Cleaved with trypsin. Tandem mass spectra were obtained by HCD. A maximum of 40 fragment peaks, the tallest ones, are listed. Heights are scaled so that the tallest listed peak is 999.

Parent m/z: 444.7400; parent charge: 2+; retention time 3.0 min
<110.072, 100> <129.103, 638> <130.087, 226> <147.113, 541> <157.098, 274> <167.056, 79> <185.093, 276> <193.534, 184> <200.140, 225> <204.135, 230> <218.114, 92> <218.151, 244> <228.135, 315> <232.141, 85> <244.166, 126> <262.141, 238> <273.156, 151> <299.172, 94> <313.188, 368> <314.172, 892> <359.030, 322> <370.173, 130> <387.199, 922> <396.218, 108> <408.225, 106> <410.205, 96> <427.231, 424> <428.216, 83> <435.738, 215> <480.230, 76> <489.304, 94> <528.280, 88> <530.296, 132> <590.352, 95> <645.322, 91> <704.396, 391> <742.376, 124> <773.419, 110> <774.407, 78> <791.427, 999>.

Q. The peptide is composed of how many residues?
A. 8 residues.

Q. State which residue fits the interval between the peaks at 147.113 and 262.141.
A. Peak-to-peak difference 115.028; matches aspartate (D), residue mass 115.027.

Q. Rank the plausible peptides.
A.
#1 PSNTKVDK: fairly confident, 90%

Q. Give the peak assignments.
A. 129.10 (y1-18), 130.09 (y1-17), 147.11 (y1), 157.10 (a2), 185.09 (b2), 262.14 (y2), 396.22 (y7^2), 435.74 (precursor-18^2), 489.30 (y4), 528.28 (b5), 590.35 (y5), 704.40 (y6), 742.38 (b7), 773.42 (y7-18), 774.41 (y7-17), 791.43 (y7)

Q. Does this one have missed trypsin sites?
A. 1, C-terminal to K5.

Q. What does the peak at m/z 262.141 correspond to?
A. mz=262.141; ion=y2; description=the last 2 residues (DK), charge 1+

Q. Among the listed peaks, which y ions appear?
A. y1, y2, y4, y5, y6 and y7.

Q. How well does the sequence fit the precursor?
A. Compared with the calculated m/z (444.7429), the error amounts to -6.5 ppm.